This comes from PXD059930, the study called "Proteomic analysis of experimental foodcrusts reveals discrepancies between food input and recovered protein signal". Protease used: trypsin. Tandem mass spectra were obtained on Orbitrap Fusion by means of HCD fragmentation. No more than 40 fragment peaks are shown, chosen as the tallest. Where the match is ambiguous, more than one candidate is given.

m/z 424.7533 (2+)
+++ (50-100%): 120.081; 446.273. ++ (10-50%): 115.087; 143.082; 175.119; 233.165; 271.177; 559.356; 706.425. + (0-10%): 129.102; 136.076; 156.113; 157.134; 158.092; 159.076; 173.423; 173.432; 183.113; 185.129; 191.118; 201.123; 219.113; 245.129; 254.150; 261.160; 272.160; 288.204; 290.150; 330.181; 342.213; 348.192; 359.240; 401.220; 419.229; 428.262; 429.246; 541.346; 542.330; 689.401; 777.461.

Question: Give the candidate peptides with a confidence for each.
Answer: AAFLSALR (99%)

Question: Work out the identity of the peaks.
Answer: 115.087 a2, 120.081 immonium F, 143.082 b2, 157.134 int. AL-CO, 158.092 y1-NH3, 159.076 int. SA, 175.119 y1, 183.113 int. LS-H2O, 185.129 int. AL, 191.118 int. AF-CO, 201.123 int. LS, 219.113 int. AF, 233.165 int. FL-CO, 254.150 int. LSA-H2O, 261.160 int. FL, 271.177 y2-NH3, 272.160 int. LSA, 288.204 y2, 290.150 b3, 330.181 int. FLS-H2O, 342.213 y3-NH3, 348.192 int. FLS, 359.240 y3, 419.229 int. AFLS, 428.262 y4-H2O, 429.246 y4-NH3, 446.273 y4, 541.346 y5-H2O, 542.330 y5-NH3, 559.356 y5, 689.401 y6-NH3, 706.425 y6, 777.461 y7

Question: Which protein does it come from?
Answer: chitinase (Ch4, Q9XFW7, Beta vulgaris), residues 96 to 103.